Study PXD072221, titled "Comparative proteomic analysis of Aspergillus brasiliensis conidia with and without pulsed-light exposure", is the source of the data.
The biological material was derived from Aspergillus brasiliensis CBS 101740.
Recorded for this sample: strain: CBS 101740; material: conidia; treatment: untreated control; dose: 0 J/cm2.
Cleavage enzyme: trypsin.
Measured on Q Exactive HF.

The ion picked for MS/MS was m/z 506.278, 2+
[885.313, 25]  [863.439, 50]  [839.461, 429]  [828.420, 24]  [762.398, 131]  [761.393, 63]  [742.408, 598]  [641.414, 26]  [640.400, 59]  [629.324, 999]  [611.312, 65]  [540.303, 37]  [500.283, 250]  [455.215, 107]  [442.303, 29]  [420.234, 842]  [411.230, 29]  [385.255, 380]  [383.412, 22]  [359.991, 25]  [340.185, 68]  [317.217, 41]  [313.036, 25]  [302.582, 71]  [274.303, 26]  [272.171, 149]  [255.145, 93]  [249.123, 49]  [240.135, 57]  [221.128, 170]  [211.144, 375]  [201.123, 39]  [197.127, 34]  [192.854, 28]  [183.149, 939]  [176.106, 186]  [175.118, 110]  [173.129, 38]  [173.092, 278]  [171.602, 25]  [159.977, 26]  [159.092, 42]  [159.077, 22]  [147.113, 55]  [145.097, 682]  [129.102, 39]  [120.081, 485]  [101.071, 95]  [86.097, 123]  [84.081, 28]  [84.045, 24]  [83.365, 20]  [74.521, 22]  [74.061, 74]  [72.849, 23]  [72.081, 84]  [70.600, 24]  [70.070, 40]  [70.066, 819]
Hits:
* TAPLEDLPR	99%
Molecular formula: C44H74N12O15
Cleavages seen: 7 of 8
Source protein: alcohol dehydrogenase (ASPBRDRAFT_58052, A0A1L9UAX2)
Location: 322-330
Taxon: Aspergillus brasiliensis
Order not fixed by the main ion series: T1-A2
Ions assigned: 175.12 [y1], 272.17 [y2], 385.26 [y3], 500.28 [y4], 629.32 [y5], 742.41 [y6], 839.46 [y7], 420.23 [y7(2+)], 173.09 [b2], 255.15 [y2-NH3], 611.31 [y5-H2O], 411.23 [y7-H2O(2+)], 74.06 [a1], 145.10 [a2], 183.15 [internal PL-CO], 211.14 [internal PL], 340.19 [internal PLE], 455.22 [internal PLED], 70.07 [imm P], 84.05 [imm E-H2O], 86.10 [imm L/I]